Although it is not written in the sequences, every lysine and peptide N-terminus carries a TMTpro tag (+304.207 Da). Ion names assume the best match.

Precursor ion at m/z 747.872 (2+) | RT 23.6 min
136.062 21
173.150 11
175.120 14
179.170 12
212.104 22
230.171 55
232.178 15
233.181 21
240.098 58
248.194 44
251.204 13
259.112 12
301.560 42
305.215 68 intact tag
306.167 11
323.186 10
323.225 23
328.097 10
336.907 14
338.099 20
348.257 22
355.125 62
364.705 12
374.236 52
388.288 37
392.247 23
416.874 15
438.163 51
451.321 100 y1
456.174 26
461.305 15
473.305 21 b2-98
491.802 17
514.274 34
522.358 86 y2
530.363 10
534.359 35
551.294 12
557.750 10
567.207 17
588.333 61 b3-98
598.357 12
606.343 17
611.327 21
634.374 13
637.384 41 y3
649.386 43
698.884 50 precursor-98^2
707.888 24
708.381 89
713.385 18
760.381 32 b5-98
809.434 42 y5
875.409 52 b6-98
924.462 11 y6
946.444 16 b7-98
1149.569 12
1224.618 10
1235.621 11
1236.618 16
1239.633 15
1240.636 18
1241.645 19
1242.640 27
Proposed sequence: S(ph)VDGDDAK, 99%
Intensity explained: 32% | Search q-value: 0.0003 | From protein: Synaptotagmin-6 (Syt6, Q9R0N8) | Location: 217-224 | Organism: Mus musculus | Precursor neutral mass: 1493.729 Da | Order not shown by the fragments: S1-V2, G4-D5

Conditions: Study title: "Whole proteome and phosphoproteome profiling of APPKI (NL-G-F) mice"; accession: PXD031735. The sample is from Mus musculus. Conditions of this sample: material: brain. Digestion: trypsin. MS2 spectra: HCD, acquired on Q Exactive HF.